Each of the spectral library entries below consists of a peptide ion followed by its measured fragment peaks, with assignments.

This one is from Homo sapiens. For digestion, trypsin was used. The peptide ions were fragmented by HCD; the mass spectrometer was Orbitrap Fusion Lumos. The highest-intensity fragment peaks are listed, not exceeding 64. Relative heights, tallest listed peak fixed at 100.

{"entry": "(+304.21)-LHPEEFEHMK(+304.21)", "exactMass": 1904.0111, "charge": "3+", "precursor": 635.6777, "data": {"110.071": [44, "imm. H"], "178.408": 38, "199.108": [6, "internal-PE-CO"], "227.102": [12, "internal-PE"], "230.170": 13, "235.119": [6, "internal-HP"], "278.183": [7, "b2++"], "305.214": [14, "tag ion"], "356.145": [19, "internal-PEE"], "360.213": [45, "y3++"], "377.233": 10, "388.288": 7, "390.304": [11, "a1"], "391.231": [26, "b4++"], "418.299": [52, "b1"], "441.755": 9, "451.321": [78, "y1"], "455.752": [56, "b5++"], "498.270": [8, "y5++"], "503.214": [8, "internal-PEEF"], "515.289": 13, "527.363": [25, "a2"], "529.286": [23, "b6++"], "553.786": [6, "y6-H2O++"], "554.355": 7, "555.358": [100, "b2"], "562.791": [7, "y6++"], "579.810": 7, "582.361": [89, "y2"], "593.808": [37, "b7++"], "629.675": [10, "precursor-H2O+++"], "632.257": [10, "internal-PEEFE"], "648.340": 16, "662.337": [27, "b8++"], "675.839": [33, "y8++"], "696.353": 10, "719.420": [53, "y3"], "727.857": [6, "b9++"], "735.363": [10, "y9-H2O++"], "744.368": [14, "y9++"], "769.315": [11, "internal-PEEFEH"], "781.453": [12, "b4"], "810.396": 6, "830.452": [7, "y4-H2O"], "848.463": [15, "y4"], "866.942": 7, "871.949": 7, "872.446": 25, "874.451": 17, "875.454": 23, "882.502": [6, "a5"], "897.428": 11, "900.356": 6, "910.496": [17, "b5"], "995.531": [13, "y5"], "1057.564": [13, "b6"], "1124.573": [10, "y6"], "1158.614": [10, "a7"], "1186.607": [43, "b7"], "1189.532": 6, "1195.550": 6, "1196.552": 6, "1350.669": [35, "y8"], "1594.779": 7}}
How sure: 0.99